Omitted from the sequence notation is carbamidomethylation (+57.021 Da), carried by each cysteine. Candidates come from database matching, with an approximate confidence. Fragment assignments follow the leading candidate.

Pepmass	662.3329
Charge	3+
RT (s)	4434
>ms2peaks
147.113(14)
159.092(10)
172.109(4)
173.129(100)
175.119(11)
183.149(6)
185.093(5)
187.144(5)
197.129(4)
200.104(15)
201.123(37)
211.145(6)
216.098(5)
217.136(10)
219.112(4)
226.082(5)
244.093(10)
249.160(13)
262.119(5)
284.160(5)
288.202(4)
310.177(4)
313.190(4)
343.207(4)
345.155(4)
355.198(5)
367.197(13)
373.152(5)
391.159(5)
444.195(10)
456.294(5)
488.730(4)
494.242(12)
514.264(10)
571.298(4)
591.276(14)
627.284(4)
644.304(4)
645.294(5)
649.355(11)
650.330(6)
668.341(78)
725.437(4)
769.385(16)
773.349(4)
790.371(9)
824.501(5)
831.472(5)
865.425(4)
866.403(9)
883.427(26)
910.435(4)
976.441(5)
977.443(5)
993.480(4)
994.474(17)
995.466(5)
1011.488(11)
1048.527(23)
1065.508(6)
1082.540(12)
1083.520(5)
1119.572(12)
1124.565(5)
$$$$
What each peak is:
| m/z | ion |
|---|---|
| 147.113 | y1 +K |
| 310.177 | y2 +Y |
| 367.197 | y3 +G |
| 514.264 | y4 +F |
| 668.341 | y6 +PG |
| 769.385 | y7 +T |
| 883.427 | y8 +N |
| 1011.488 | y9 +Q |
| 201.123 | b2 +TV |
| 591.276 | b5 +ENF |
| 790.371 | b7 +AQ |
| 865.425 | y8-H2O |
| 866.403 | y8-NH3 |
| 993.480 | y9-H2O |
| 1065.508 | y10-NH3 |
| 644.304 | b6-H2O |
| 645.294 | b6-NH3 |
| 773.349 | b7-NH3 |
| 173.129 | a2 |
| 172.109 | internal-AQ-CO |
| 200.104 | internal-AQ |
| 216.098 | internal-NT |
| 219.112 | internal-FA |
| 226.082 | internal-EN-H2O |
| 244.093 | internal-EN |
| 262.119 | internal-NF |
| 373.152 | internal-ENF-H2O |
| 391.159 | internal-ENF |
Interpretation: TVENFAQLAQNTPGFGYK
Assignment confidence: 99%
Modifications: none; Formula: C90H133N23O28; Theoretical neutral mass: 1983.9690 Da; Intensity explained: 62%; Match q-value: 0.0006; Precursor neutral mass: 1983.977 Da

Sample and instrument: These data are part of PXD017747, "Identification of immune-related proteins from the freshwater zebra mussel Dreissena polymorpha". The sample derives from Dreissena polymorpha. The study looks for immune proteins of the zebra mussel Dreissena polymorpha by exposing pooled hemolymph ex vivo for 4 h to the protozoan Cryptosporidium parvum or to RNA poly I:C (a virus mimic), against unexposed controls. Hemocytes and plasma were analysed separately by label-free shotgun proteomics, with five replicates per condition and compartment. Digestion: trypsin. Source instrument: Q Exactive HF.